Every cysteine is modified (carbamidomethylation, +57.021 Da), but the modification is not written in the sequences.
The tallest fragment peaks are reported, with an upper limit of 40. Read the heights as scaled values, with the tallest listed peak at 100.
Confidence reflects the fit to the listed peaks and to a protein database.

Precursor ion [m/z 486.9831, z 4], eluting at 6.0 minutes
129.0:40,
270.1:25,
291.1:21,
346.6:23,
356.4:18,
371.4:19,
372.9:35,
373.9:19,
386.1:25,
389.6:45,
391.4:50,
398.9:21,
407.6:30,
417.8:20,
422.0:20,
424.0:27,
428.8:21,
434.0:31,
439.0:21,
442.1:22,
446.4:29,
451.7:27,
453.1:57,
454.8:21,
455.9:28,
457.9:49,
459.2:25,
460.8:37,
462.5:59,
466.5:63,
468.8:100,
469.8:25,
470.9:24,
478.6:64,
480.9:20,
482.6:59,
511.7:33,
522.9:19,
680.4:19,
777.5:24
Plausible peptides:
1. EAHKQTTEDKPAAM(ox)ESR	99%
Modifications: oxidation on M14
Chemical formula: C78H129N25O31S
Monoisotopic mass: 1943.9007 Da
Mass error: +1.3 ppm
Share of listed intensity explained: 29%
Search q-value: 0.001
Residues the ladder does not order: E1-K4, E8-D9, A12-M14, E15-R17
Peak identities: 389.6 [y7++], 391.4 [y3], 398.9 [b7++], 417.8 [y11+++], 451.7 [y12+++], 453.1 [y8++], 466.5 [b4], 482.6 [parent-H2O++++], 680.4 [y6], 777.5 [y7]

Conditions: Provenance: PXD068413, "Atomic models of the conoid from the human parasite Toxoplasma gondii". Species sampled: Toxoplasma gondii. The proteins were cleaved with trypsin. MS/MS acquired on Orbitrap Eclipse. Expect fragment mass errors of up to 0.5 m/z.